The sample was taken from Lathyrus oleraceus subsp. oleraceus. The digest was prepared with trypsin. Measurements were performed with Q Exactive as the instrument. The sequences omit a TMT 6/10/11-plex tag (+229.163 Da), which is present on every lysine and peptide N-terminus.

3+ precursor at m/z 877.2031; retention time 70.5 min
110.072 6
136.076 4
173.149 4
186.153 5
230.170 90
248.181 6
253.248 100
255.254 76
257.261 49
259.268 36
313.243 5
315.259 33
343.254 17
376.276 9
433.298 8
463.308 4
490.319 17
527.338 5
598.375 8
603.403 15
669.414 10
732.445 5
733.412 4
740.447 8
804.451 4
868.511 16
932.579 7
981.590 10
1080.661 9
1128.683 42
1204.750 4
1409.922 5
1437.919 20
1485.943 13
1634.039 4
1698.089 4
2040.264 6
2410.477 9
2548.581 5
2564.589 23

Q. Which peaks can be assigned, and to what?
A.
376.276,y1+ +K
433.298,y2+ +G
490.319,y3+ +G
603.403,y4+ +L
732.445,y5+ +E
1128.683,y9+
1485.943,y10+ +K
1698.089,y12+ +LV
343.254,b1+ +I
733.412,b5+
804.451,b6+ +A
527.338,b3-CH4SO+
598.375,b4-CH4SO+
669.414,b5-CH4SO+
740.447,b6-CH4SO+
868.511,b7-CH4SO+
981.590,b8-CH4SO+
1080.661,b9-CH4SO+
1437.919,b10-CH4SO+
1634.039,b12-CH4SO+
315.259,a1+
230.170,tag ion

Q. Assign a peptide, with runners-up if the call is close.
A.
- IM[+15.9949]TAAAQLVKPVSLELGGK, probability 99%

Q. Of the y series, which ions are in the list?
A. y1, y2, y3, y4, y5, y9, y10 and y12.

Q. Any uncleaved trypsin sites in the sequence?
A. No missed sites.

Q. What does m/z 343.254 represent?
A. It is b1+ at m/z 343.254: the first residue (I), charge 1+.

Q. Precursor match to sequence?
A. Computed m/z 877.2025, giving +0.7 ppm error.